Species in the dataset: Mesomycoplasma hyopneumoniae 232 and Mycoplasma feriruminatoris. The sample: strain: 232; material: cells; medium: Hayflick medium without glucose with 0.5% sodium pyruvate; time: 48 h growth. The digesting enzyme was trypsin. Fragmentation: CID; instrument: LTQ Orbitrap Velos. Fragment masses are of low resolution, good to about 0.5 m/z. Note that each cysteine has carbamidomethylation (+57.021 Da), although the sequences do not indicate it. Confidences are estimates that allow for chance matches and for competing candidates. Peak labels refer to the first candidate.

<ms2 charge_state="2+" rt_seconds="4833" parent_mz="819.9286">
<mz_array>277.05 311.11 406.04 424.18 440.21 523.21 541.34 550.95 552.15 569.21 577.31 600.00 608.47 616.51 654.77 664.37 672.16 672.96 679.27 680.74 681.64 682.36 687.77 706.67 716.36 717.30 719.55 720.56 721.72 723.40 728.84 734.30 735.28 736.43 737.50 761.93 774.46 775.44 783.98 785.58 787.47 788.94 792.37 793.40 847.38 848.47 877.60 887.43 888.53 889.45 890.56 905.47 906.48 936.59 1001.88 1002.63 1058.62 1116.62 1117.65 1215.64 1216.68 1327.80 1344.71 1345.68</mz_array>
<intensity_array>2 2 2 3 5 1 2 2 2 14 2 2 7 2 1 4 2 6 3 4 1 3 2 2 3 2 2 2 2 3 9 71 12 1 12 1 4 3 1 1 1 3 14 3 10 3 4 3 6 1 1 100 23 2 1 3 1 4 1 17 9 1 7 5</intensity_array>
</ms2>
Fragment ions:
- y3 +EEF, 424.18
- y4 +V, 523.21
- y6 +PN, 734.30
- y7 +L, 847.38
- b5, 577.31
- b6 +S, 664.37
- b7 +Q, 792.37
- b8 +L, 905.47
- b9 +P, 1002.63
- b10 +N, 1116.62
- b11 +V, 1215.64
- b12 +E, 1344.71
- b13²⁺ +E, 737.50
- y2-H2O, 277.05
- y6-H2O, 716.36
- b7-H2O, 774.46
- b8-H2O, 887.43
- b8-NH3, 888.53
- b13-NH3²⁺ or b13-H2O²⁺, 728.84
- y6 isotope, 735.28
- b7 isotope, 793.40
- y7 isotope, 848.47
- b8-NH3 isotope, 889.45
- b8 isotope, 906.48
- b10 isotope, 1117.65
- b11 isotope, 1216.68
- b12 isotope, 1345.68
Likeliest peptide: LLVHNSQLPNVEEF, 99%
Chemical formula: C74H115N19O23
Calculated monoisotopic mass: 1637.8413 Da
Precursor mass error: +0.8 ppm
Intensity explained: 77%
From protein: Uncharacterized protein (mhp385, Q600R9)
Protein positions: 541-554
Taxon: Mesomycoplasma hyopneumoniae
Precursor neutral mass: 1637.843 Da
Order taken from the database: L1-N5